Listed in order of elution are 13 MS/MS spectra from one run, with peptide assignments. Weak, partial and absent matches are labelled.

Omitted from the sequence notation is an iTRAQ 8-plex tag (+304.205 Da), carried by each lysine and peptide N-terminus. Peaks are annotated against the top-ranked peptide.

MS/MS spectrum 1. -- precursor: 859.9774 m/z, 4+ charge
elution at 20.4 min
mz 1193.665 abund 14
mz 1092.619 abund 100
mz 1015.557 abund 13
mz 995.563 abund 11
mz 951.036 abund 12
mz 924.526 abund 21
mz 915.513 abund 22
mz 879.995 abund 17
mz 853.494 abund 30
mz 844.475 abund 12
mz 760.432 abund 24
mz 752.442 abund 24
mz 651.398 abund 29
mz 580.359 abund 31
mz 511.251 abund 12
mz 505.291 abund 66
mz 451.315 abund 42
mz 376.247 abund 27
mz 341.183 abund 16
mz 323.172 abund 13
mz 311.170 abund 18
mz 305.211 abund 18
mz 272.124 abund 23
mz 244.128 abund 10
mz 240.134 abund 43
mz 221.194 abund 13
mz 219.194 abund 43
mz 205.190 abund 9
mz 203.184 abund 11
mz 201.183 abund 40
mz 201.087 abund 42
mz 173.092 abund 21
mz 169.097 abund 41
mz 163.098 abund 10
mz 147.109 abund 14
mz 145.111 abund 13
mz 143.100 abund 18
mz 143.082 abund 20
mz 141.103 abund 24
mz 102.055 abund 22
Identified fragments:
m/z 102.055: imm(E)
m/z 141.103: internal-AP-CO
m/z 143.082: internal-AA
m/z 169.097: internal-AP
m/z 173.092: internal-AT
m/z 201.087: internal-AE
m/z 240.134: internal-APA
m/z 244.128: internal-AAT
m/z 272.124: internal-AAE
m/z 305.211: tag ion
m/z 311.170: internal-APAA
m/z 341.183: internal-AATP
m/z 376.247: b1
m/z 451.315: y1
m/z 505.291: b2
m/z 511.251: internal-PAAAAE
m/z 580.359: y2
m/z 651.398: y3
m/z 752.442: y4
m/z 760.432: b9++
m/z 844.475: b11++
m/z 853.494: y5
m/z 879.995: b12++
m/z 915.513: b13++
m/z 924.526: y6
m/z 951.036: b14++
m/z 995.563: y7
m/z 1015.557: b15++
m/z 1092.619: y8
m/z 1193.665: y9
First choice: AEPPKTESAPAAAAEAAATPAATTAEK isolated at M+1 (prob. 0.99)

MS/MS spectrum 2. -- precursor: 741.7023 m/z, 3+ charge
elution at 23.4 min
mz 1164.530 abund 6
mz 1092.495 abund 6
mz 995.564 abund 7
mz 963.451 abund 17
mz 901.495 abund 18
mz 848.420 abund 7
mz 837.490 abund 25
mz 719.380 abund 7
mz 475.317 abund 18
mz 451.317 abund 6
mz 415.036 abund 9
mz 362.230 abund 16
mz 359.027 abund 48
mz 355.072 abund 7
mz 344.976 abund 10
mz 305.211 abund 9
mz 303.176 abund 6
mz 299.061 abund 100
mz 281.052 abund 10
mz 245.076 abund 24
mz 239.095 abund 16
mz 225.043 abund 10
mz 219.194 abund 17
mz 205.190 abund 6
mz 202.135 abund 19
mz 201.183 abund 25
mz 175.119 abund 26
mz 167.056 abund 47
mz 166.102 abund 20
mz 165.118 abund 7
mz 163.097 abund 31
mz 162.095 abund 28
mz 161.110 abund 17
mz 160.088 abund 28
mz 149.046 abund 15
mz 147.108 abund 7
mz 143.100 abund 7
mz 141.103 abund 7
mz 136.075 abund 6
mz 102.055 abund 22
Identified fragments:
m/z 102.055: imm(E)
m/z 175.119: y1
m/z 303.176: y2
m/z 305.211: tag ion
m/z 362.230: b1
m/z 475.317: b2
m/z 719.380: b4
m/z 837.490: y7-CH4SO
m/z 848.420: b5
m/z 901.495: y7
m/z 963.451: b6
m/z 995.564: y9-CH4SO
m/z 1092.495: b7
First choice: GIEDEDEAASPM(ox)LQIQR isolated at M+1 (prob. 0.99)

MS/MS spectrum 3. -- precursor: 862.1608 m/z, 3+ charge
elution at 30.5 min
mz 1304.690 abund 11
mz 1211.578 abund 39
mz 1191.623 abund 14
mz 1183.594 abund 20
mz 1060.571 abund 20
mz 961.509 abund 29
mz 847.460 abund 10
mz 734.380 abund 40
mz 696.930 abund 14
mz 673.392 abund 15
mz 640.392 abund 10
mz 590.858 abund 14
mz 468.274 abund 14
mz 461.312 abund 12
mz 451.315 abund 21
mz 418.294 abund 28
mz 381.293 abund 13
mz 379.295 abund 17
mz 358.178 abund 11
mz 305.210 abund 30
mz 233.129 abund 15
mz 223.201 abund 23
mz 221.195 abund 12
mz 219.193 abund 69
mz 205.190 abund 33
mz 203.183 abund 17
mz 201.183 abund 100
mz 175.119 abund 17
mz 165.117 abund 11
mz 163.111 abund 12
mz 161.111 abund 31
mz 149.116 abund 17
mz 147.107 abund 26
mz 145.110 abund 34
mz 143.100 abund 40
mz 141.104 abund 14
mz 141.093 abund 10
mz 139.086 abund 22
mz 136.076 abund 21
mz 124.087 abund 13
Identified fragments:
m/z 175.119: y1
m/z 305.210: tag ion
m/z 418.294: b1
m/z 590.858: b5++
m/z 640.392: b6++
m/z 696.930: b7++
m/z 734.380: y8
m/z 847.460: y9
m/z 961.509: y10
m/z 1060.571: y11
m/z 1191.623: y12
m/z 1304.690: y13
First choice: LSKNEVLMVNIGSLSTGGR isolated at M+1 (prob. 0.99)

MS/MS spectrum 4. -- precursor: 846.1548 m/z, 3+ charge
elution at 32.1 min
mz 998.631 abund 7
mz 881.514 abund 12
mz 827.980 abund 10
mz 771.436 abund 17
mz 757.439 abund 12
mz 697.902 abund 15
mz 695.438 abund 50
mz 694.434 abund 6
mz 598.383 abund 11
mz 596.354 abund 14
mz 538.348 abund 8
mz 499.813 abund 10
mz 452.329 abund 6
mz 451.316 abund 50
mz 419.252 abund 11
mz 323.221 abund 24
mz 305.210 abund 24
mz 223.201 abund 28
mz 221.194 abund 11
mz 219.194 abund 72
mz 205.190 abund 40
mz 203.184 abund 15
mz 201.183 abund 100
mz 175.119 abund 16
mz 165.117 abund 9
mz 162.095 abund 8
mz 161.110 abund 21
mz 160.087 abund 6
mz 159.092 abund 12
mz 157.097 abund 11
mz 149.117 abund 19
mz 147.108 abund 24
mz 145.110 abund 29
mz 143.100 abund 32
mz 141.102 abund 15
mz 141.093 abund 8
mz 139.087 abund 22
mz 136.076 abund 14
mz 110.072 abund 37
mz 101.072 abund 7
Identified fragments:
m/z 159.092: imm(W)
m/z 305.210: tag ion
m/z 419.252: b1
m/z 451.316: y1
m/z 499.813: b3++
m/z 598.383: y2
m/z 695.438: y3
m/z 697.902: b7++
m/z 771.436: b8++
m/z 827.980: b9++
m/z 881.514: y4
m/z 998.631: b3
First choice: NFKPANNFLWPFK isolated at M+1 (prob. 0.99)

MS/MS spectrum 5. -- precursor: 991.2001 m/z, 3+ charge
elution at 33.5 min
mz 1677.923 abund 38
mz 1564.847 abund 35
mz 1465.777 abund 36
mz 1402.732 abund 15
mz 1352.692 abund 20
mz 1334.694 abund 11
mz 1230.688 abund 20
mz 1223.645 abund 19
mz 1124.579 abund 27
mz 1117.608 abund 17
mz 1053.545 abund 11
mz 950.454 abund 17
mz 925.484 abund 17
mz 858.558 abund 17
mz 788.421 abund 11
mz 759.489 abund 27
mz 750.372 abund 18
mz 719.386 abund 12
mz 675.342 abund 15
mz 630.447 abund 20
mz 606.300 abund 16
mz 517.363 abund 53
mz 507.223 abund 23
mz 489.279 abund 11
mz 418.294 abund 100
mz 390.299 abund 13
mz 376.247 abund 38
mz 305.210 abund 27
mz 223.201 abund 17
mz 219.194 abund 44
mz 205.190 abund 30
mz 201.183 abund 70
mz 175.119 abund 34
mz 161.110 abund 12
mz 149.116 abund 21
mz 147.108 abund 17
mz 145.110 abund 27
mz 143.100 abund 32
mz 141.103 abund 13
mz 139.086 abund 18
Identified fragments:
m/z 175.119: y1
m/z 305.210: tag ion
m/z 376.247: b1
m/z 489.279: b2-H2O
m/z 606.300: y6
m/z 719.386: y7
m/z 750.372: b4
m/z 950.454: b6
m/z 1117.608: y11
m/z 1223.645: y21-H2O++
m/z 1230.688: y12
m/z 1402.732: y14
First choice: AMQDAEVSKGDIGEVLLVGGMSR isolated at M+1 (prob. 0.90)

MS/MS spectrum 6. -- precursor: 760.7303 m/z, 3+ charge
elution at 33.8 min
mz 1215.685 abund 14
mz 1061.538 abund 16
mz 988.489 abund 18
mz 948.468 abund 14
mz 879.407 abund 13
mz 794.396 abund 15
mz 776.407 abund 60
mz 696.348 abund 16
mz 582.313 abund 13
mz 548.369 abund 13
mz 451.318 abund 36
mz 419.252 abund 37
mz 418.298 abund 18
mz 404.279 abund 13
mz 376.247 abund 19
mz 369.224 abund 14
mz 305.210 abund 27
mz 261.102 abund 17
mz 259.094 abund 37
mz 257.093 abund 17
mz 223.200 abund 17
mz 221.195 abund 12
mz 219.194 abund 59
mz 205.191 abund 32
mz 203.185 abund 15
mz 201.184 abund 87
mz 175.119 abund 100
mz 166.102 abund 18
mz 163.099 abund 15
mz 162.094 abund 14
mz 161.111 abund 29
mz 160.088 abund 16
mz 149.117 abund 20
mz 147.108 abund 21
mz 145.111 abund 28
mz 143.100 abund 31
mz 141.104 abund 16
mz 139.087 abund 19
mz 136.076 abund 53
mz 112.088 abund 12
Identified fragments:
m/z 112.088: imm(R-NH3)
m/z 136.076: imm(Y)
m/z 175.119: y1
m/z 305.210: tag ion
m/z 419.252: b1
m/z 776.407: y6
First choice: NLEGYVGFANLPNQVYR + a sodium ion in place of a proton (+21.982 Da) (site open) (prob. 0.30); NYPDPGLIVQNYGADALR (prob. 0.20)
More than one sequence is compatible with the scan.

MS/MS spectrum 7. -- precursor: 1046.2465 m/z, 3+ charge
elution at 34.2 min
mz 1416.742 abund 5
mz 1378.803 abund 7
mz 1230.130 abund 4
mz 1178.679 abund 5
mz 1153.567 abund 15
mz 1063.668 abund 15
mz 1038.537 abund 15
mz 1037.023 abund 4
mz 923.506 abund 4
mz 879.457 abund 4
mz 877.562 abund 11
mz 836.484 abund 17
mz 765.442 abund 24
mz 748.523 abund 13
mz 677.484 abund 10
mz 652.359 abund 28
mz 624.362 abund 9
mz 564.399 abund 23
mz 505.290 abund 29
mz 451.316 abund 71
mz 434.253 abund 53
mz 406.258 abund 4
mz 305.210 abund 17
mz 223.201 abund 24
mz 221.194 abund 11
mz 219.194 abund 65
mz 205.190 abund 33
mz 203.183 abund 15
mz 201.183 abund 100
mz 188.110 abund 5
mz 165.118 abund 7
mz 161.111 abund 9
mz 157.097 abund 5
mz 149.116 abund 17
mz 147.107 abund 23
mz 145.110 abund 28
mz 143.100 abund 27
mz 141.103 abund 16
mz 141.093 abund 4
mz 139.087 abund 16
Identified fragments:
m/z 305.210: tag ion
m/z 406.258: a1
m/z 434.253: b1
m/z 451.316: y1
m/z 505.290: b2
m/z 564.399: y2
m/z 624.362: a3
m/z 652.359: b3
m/z 677.484: y3
m/z 748.523: y4
m/z 765.442: b4
m/z 836.484: b5
m/z 877.562: y5
m/z 879.457: b11++
m/z 923.506: b6
m/z 1037.023: b14++
m/z 1038.537: b7
m/z 1063.668: y7
m/z 1153.567: b8
m/z 1178.679: y8
m/z 1230.130: b18++
m/z 1378.803: y10
First choice: EAFLASDDKGDSLDSVEALIK isolated at M+1 (prob. 0.99)

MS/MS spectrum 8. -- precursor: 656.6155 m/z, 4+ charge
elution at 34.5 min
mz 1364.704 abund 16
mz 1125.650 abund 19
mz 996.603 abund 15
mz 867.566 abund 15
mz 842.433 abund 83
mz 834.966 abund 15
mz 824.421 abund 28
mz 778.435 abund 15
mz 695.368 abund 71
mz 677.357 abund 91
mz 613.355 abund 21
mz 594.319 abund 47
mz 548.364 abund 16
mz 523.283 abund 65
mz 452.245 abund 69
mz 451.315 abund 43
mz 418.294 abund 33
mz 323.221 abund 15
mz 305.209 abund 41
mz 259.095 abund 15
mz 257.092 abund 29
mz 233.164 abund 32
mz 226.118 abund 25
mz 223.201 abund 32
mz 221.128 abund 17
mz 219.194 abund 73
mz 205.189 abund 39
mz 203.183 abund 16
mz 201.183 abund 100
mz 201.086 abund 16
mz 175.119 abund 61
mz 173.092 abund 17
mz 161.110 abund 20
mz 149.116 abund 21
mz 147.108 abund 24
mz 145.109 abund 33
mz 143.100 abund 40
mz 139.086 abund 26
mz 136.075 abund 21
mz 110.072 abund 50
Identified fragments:
m/z 173.092: internal-AT
m/z 175.119: y1
m/z 305.209: tag ion
m/z 452.245: b1
m/z 523.283: b2
m/z 594.319: b3
m/z 677.357: b4-H2O
m/z 695.368: b4
m/z 778.435: b5-CH4SO
m/z 824.421: b5-H2O
m/z 834.966: y12++
m/z 842.433: b5
m/z 867.566: y4
m/z 996.603: y5
m/z 1125.650: y6
First choice: M(ox)AATFIGNSTAIQ(deam)ELFKR (prob. 0.85); M(ox)AATFIGN(deam)STAIQELFKR (prob. 0.10)
The peaks do not settle the modification site.

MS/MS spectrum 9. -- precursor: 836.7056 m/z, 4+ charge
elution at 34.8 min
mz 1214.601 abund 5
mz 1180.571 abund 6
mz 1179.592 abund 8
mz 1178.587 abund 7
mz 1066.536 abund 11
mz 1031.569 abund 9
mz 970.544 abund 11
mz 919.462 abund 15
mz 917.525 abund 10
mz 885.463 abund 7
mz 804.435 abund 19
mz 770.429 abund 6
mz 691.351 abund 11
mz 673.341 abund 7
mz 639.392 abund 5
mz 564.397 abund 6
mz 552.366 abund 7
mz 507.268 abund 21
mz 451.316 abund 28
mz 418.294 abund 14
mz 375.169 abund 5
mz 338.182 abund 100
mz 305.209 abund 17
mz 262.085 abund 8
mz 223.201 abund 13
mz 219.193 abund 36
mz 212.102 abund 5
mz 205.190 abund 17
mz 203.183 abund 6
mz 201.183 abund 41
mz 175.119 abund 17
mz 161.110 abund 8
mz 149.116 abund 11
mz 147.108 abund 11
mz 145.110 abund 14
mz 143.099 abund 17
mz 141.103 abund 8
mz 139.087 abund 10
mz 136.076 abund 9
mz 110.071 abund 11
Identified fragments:
m/z 136.076: imm(Y)
m/z 262.085: internal-GGM(ox)
m/z 305.209: tag ion
m/z 375.169: internal-LGGM(ox)
m/z 451.316: y1
m/z 507.268: b2
m/z 552.366: y2
m/z 639.392: y3
m/z 673.341: b4-H2O
m/z 691.351: b4
m/z 770.429: y4
m/z 804.435: b5
m/z 885.463: y5
m/z 917.525: b6
m/z 1031.569: b8
m/z 1178.587: b9
m/z 1179.592: b9 isotope
First choice: SDPSILGGM(ox)IVSIGDKYVDMSTK isolated at M+2 (prob. 0.99)

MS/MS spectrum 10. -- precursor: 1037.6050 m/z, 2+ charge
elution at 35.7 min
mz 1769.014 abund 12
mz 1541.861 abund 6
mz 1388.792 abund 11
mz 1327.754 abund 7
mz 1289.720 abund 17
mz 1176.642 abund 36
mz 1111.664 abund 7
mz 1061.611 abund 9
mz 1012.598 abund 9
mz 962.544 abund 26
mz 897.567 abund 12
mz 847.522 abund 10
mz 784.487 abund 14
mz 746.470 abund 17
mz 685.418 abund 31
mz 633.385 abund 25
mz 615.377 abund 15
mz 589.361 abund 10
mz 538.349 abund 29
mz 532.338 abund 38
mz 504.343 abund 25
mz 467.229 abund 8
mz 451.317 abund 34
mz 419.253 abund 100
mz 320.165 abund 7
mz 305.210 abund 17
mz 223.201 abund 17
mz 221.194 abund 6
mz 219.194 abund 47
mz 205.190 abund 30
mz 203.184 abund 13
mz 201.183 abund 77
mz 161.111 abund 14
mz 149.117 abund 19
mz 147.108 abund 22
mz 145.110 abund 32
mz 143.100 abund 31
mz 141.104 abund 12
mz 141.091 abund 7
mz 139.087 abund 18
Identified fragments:
m/z 305.210: tag ion
m/z 419.253: b1
m/z 451.317: y1
m/z 504.343: a2
m/z 532.338: b2
m/z 538.349: y2
m/z 615.377: b3-H2O
m/z 633.385: b3
m/z 685.418: y3
m/z 746.470: b4
m/z 784.487: y4
m/z 847.522: b5
m/z 897.567: y5
m/z 962.544: b6
m/z 1012.598: y6
m/z 1061.611: b7
m/z 1111.664: y7
m/z 1176.642: b8
m/z 1289.720: b9
m/z 1388.792: b10
m/z 1541.861: y11
First choice: NITLTDVDIVFSK isolated at M+1 (prob. 0.99)

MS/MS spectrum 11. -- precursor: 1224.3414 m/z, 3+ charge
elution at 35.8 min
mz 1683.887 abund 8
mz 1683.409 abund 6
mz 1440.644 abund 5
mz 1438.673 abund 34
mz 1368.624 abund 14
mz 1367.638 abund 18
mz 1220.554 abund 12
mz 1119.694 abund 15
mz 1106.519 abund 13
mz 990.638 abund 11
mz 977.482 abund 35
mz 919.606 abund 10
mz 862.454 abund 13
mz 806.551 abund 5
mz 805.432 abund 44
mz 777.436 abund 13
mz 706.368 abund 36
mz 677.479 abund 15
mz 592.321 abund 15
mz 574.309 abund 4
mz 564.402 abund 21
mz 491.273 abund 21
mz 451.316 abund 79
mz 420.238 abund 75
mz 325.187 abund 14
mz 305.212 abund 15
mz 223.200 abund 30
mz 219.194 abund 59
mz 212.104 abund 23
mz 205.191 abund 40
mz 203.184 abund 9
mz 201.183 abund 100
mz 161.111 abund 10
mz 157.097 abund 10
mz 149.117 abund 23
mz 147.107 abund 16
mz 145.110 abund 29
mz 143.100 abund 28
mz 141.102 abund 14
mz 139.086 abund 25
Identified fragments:
m/z 157.097: internal-VG
m/z 212.104: internal-PN
m/z 305.212: tag ion
m/z 325.187: internal-PNI
m/z 420.238: b1
m/z 451.316: y1
m/z 491.273: b2
m/z 564.402: y2
m/z 574.309: b3-H2O
m/z 592.321: b3
m/z 677.479: y3
m/z 706.368: b4
m/z 777.436: a5
m/z 805.432: b5
m/z 862.454: b6
m/z 919.606: y5
m/z 977.482: b7
m/z 990.638: y6
m/z 1106.519: b8
m/z 1119.694: y7
m/z 1220.554: b10
m/z 1367.638: b11
m/z 1438.673: b12
First choice: DATNVGDEGGFAPNILENKEALELLK isolated at M+1 (prob. 0.90); DATNVGDEGGFAPN(deam)ILENKEALELLK (prob. 0.05)
A deamidated peptide is hard to tell from a heavier isotope of the unmodified one.

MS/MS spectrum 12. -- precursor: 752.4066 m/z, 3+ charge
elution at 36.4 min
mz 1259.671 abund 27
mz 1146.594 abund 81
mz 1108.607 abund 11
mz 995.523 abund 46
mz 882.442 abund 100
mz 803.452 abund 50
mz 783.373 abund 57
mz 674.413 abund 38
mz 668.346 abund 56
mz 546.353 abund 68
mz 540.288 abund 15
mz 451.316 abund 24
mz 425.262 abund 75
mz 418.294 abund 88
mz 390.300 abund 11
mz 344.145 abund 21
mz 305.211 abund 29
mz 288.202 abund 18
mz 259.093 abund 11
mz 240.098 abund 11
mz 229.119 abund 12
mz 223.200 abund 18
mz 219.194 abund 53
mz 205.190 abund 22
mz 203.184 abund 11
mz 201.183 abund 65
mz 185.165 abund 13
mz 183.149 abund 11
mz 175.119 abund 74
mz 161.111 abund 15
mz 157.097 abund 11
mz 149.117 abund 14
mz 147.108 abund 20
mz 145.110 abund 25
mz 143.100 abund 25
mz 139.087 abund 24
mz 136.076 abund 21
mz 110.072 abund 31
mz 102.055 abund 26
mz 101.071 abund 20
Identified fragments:
m/z 101.071: imm(Q)
m/z 102.055: imm(E)
m/z 110.072: imm(H)
m/z 175.119: y1
m/z 229.119: internal-LD
m/z 288.202: y2
m/z 305.211: tag ion
m/z 344.145: internal-LDD
m/z 390.300: a1
m/z 418.294: b1
m/z 425.262: y3
m/z 540.288: y4
m/z 546.353: b2
m/z 668.346: y5
m/z 674.413: b3
m/z 783.373: y6
m/z 803.452: b4
m/z 882.442: y7
m/z 995.523: y8
m/z 1108.607: y9
m/z 1146.594: b7
m/z 1259.671: b8
First choice: LQQELDDLIVDQDHLR isolated at M+1 (prob. 0.99)

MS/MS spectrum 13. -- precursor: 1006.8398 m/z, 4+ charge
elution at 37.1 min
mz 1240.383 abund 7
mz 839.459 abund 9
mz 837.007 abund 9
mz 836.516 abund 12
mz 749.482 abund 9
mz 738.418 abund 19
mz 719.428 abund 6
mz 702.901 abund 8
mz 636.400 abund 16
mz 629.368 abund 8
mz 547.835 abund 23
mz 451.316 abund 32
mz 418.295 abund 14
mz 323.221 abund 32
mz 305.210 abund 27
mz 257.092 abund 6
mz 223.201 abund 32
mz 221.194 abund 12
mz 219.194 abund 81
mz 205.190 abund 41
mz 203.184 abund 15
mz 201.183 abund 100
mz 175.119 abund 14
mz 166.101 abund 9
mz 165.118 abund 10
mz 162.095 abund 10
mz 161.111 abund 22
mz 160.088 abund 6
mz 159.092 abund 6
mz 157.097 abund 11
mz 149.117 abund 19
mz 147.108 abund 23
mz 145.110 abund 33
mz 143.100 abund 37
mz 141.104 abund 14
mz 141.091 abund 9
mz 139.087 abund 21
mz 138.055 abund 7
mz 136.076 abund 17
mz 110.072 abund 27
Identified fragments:
m/z 136.076: imm(Y)
m/z 305.210: tag ion
m/z 451.316: y1
m/z 547.835: b4++
m/z 629.368: b5++
m/z 636.400: y4
m/z 702.901: b6++
m/z 738.418: b7++
m/z 749.482: y5
m/z 836.516: y13++
m/z 839.459: b9++
First choice: KELDYFAMALEKPQRPFLAILGGAK isolated at M+1 (prob. 0.60); KELDYFAMALEKPQ(deam)RPFLAILGGAK (prob. 0.25)
A deamidated peptide is hard to tell from a heavier isotope of the unmodified one.

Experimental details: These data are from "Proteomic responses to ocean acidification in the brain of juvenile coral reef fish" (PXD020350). This one is from Acanthochromis polyacanthus. Sample details: material: whole brain; time: juvenile, 5 weeks old; extract: protein, tryptic peptides, SCX fractionated; mixed channels: control and elevated CO2 (short-term, long-term, inter-generational) for sensitive and tolerant parental phenotypes. Proteins were cut into peptides with trypsin. Spectra were acquired on Q Exactive HF.